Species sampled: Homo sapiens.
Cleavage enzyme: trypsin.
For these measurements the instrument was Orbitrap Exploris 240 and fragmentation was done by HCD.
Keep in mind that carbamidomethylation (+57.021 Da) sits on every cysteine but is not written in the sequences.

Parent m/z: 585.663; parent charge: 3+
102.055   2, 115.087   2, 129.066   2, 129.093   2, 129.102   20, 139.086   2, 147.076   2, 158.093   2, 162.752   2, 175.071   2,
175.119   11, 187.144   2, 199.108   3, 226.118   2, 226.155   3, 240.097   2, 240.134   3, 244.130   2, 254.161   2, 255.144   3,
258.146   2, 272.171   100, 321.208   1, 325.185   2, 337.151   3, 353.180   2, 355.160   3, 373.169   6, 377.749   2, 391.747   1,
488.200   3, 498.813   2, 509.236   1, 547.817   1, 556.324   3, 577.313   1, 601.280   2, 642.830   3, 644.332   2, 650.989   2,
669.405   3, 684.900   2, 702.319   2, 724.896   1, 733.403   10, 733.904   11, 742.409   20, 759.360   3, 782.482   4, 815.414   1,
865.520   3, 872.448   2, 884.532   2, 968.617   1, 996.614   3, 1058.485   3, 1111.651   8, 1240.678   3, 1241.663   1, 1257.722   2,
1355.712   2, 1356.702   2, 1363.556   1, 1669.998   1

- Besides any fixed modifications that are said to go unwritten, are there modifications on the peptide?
  Modifications to report: none.

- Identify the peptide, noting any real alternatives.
    KAARELLTLDEKDPR [secure]

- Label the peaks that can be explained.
  m/z 102.055: imm(E)
m/z 158.093: y1-NH3+
m/z 175.119: y1+
m/z 244.130: KD internal
m/z 254.161: y2-H2O+
m/z 255.144: y2-NH3+
m/z 258.146: y4++
m/z 272.171: y2+
m/z 355.160: DEK-H2O internal
m/z 373.169: DEK internal
m/z 391.747: b7++
m/z 488.200: DEKD internal
m/z 498.813: b9++
m/z 547.817: b10-NH3++
m/z 556.324: b5+
m/z 644.332: y5+
m/z 669.405: b6+
m/z 684.900: b12++
m/z 733.403: b13-H2O++
m/z 733.904: b13-NH3++
m/z 742.409: b13++
m/z 759.360: y6+
m/z 782.482: b7+
m/z 865.520: b8-H2O+
m/z 872.448: y7+
m/z 968.617: a9+
m/z 996.614: b9+
m/z 1111.651: b10+
m/z 1240.678: b11+

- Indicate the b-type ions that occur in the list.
  b5, b6, b7, b9, b10, b11, b12 and b13.

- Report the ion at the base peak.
  At m/z 272.171: y2+, corresponding to the last 2 residues (PR), charge 1+.

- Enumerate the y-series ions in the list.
  y1, y2, y4, y5, y6 and y7.